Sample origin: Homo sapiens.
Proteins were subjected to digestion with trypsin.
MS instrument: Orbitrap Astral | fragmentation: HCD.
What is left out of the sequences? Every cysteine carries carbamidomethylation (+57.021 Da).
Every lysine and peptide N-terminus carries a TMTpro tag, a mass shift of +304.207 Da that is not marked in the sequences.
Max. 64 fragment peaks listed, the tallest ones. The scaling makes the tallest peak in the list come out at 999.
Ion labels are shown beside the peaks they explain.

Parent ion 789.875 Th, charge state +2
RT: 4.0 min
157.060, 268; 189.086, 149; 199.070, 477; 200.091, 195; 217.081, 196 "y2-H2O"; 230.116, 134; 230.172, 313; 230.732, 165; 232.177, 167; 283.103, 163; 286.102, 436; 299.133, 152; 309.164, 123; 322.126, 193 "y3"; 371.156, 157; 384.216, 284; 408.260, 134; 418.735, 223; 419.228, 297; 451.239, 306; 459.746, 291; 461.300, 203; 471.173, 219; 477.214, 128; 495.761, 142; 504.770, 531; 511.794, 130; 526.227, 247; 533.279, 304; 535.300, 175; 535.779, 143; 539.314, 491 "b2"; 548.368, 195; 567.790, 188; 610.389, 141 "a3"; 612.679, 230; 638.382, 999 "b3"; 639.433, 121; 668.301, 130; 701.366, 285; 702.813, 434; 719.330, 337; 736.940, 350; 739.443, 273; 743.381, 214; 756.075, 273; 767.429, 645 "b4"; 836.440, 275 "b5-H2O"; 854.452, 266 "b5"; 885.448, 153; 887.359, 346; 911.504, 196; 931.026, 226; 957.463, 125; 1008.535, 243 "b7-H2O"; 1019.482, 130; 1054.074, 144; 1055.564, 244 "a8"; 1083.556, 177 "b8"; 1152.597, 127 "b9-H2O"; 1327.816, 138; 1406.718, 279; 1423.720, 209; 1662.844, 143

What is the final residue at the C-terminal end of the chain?
Serine, symbol S.

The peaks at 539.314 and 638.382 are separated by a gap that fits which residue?
A residue mass of 99.068, that of valine (V), matches the observed gap of 99.068.

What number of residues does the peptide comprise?
Length: 13 residues.

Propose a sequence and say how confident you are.
SFVESTAGSSSES, 0.99

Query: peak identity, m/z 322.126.
m/z 322.126, ion y3, the last 3 residues (SES), charge 1+.

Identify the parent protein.
Regulator of G-protein signaling 17 (RGS17, Q9UGC6), residues 198 to 210.

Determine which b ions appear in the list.
b2, b3, b4, b5 and b8.